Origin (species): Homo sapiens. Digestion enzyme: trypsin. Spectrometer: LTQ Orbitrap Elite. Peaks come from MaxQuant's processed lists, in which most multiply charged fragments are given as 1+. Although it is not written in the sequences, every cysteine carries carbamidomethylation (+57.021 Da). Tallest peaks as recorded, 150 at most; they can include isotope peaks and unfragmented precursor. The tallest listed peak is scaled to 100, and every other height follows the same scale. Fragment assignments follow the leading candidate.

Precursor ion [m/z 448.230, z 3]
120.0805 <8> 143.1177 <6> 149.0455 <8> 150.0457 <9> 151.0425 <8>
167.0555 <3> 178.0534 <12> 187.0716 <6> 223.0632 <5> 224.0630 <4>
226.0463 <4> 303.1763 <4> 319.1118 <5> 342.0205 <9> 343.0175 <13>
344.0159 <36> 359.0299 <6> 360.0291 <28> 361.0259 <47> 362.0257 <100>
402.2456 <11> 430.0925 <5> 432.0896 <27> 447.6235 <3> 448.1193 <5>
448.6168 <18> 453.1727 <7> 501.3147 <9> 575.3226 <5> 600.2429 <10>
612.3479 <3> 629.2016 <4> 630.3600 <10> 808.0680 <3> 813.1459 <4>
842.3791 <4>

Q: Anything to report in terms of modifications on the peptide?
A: No, there is none to report.

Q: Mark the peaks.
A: immonium F at 120.0805, y2 at 303.1763, y3 at 402.2456, b4 at 453.1727, y4 at 501.3147, b5 at 600.2429, y5-H2O at 612.3479, y5 at 630.3600, b7 at 842.3791

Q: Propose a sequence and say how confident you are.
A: HAEDFLEVVQR [0.99]

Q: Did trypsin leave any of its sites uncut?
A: None.

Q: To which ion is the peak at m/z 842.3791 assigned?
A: What appears at m/z 842.3791 is b7, namely the first 7 residues (HAEDFLE), charge 1+.